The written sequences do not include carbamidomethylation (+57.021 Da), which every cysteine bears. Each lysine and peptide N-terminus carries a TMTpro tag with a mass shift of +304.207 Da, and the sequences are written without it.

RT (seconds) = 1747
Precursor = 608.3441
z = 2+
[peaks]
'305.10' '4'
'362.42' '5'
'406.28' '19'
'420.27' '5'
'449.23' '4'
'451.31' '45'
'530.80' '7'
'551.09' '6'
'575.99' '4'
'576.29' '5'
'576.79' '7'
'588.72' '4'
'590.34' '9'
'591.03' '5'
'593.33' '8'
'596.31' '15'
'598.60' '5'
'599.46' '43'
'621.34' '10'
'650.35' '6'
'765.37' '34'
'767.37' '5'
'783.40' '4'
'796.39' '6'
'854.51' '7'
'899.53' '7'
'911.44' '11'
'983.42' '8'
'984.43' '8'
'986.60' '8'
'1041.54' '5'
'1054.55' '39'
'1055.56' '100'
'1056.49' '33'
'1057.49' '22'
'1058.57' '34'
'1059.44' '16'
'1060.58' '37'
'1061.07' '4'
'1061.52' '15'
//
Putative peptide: GSGGSDK - 90%
Error: -1.3 ppm | Cleavages seen: 4 of 6
Peak assignments:
  451.31 y1
  767.37 y5
  854.51 y6
  362.42 b1
  449.23 b2
  650.35 b5
  765.37 b6
  599.46 p-H2O^2

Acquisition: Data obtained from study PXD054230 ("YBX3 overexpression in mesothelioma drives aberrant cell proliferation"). The specimen is from Homo sapiens. Experimental condition: material: cultured cells; mixed conditions: mesothelioma patient-derived cell lines 7T, 8T, 13T and healthy primary control cells. The sample was digested using trypsin. Measured on Orbitrap Fusion Lumos (CID). The fragment scans are low resolution (about ±0.5 m/z).